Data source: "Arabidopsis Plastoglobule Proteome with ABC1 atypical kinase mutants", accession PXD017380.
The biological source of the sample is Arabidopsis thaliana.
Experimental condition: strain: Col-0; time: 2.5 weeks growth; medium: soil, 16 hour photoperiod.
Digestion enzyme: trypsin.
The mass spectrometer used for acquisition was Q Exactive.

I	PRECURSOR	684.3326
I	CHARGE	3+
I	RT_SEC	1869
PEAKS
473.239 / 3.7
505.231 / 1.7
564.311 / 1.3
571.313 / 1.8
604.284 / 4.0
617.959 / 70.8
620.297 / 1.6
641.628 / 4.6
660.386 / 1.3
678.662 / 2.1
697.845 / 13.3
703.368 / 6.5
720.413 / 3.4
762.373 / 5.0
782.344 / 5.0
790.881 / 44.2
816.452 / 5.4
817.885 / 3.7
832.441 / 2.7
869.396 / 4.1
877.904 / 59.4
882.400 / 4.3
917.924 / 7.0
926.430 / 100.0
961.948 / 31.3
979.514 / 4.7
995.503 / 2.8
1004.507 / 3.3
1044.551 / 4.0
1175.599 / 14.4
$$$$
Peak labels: 564.311 -> y4, 720.413 -> y5 +R, 697.845 -> y11++, 762.373 -> y12++ +E, 790.881 -> y13++ +G, 877.904 -> y14++ +C(+71.04), 926.430 -> y15++ +P, 617.959 -> y15+++, 961.948 -> y16++ +A, 817.885 -> b14++, 882.400 -> b15++ +E, 1004.507 -> y7-NH3, 869.396 -> y14-NH3++, 917.924 -> y15-NH3++, 678.662 -> precursor-NH3+++
Interpretation: KAPC(+71.04)GEGTNTWDRFELR
Est. probability: 0.90
Other candidates: -
Modified residues: propionamide on C4
Precursor mass error: +3.4 ppm
Matched intensity: 85%
Order not fixed by the main ion series: G7-D12, L16-R17